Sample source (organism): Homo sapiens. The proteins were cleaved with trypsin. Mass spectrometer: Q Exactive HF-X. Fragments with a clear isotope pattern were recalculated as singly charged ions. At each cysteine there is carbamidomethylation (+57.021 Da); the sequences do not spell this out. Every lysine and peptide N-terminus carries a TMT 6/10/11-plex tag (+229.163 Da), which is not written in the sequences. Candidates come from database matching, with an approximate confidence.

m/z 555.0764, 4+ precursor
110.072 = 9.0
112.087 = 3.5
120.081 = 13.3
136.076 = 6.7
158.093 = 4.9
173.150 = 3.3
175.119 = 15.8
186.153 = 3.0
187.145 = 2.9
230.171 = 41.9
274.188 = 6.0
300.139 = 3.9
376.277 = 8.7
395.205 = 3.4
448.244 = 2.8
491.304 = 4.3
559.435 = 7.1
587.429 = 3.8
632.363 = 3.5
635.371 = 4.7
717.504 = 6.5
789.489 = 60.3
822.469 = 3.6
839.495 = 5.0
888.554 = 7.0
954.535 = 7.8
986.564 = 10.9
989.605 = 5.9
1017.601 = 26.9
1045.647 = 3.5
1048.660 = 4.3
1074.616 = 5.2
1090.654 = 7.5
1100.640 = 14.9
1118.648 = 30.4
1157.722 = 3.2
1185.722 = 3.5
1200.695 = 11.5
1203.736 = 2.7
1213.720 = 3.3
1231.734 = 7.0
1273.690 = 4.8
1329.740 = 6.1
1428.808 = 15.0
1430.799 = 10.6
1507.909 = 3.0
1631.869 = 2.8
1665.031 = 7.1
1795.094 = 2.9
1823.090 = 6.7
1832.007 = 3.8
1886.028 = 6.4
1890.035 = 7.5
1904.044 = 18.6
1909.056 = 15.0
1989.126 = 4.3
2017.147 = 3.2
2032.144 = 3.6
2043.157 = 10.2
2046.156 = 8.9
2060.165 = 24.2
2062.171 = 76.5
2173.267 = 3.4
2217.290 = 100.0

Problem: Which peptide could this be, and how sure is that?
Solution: KSDVETIFSKYGR
Match confidence: 0.99

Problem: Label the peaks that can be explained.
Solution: 175.119 (y1) | 395.205 (y3) | 839.495 (y5) | 986.564 (y6) | 1200.695 (y8) | 1329.740 (y9) | 1428.808 (y10) | 587.429 (b1) | 789.489 (b3) | 888.554 (b4) | 1017.601 (b5) | 1118.648 (b6) | 1231.734 (b7) | 1823.090 (b10) | 158.093 (y1-NH3) | 822.469 (y5-NH3) | 1100.640 (b6-H2O) | 1213.720 (b7-H2O) | 559.435 (a1) | 989.605 (a5) | 1090.654 (a6) | 1203.736 (a7) | 1795.094 (a10) | 2217.290 (p) | 112.087 (immonium R-NH3) | 120.081 (immonium F) | 136.076 (immonium Y) | 230.171 (whole tag)

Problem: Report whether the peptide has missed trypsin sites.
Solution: 2, C-terminal to K1 and K10.

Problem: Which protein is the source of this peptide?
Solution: RNA-binding protein Raly (RALY, Q9UKM9), residues 35 to 47.